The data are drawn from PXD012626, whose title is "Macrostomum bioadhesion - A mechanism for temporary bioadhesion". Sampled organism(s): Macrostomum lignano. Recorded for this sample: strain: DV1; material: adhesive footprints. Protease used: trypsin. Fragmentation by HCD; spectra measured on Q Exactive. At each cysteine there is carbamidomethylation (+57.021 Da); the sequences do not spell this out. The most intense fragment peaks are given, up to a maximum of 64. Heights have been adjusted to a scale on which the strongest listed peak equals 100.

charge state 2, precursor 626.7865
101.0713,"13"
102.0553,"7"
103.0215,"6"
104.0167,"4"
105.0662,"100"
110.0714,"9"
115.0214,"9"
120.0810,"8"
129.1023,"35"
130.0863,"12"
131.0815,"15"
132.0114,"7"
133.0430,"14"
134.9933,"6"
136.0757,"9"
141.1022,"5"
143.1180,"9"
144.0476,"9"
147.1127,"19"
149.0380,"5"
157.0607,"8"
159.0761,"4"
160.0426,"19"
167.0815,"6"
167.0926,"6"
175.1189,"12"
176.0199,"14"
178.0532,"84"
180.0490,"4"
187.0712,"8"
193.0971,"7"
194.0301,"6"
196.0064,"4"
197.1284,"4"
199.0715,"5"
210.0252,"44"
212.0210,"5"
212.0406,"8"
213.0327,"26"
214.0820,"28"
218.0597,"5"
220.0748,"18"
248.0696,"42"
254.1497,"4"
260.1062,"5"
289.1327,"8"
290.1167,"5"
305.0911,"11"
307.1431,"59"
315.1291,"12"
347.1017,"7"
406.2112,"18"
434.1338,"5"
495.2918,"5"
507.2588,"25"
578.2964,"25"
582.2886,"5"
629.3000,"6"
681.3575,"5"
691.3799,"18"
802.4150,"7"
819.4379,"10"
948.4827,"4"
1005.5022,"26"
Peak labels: 147.1127: y1; 307.1431: y2; 406.2112: y3; 507.2588: y4; 578.2964: y5; 691.3799: y6; 819.4379: y7; 948.4827: y8; 1005.5022: y9; 248.0696: b2; 305.0911: b3; 434.1338: b4; 129.1023: y1-H2O; 130.0863: y1-NH3; 289.1327: y2-H2O; 290.1167: y2-NH3; 802.4150: y7-NH3; 220.0748: a2; 315.1291: internal GEQ; 347.1017: internal CGE; 101.0713: imm. Q; 102.0553: imm. E; 133.0430: imm. C(cam)
Putative peptide: SCGEQLATVCK
Posterior probability: 99%
Mods: only the fixed ones; Elemental formula: C49H85N15O19S2; Matched intensity: 43%; Cleavages seen: 9 of 10; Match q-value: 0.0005; Order not shown by the fragments: S1-C2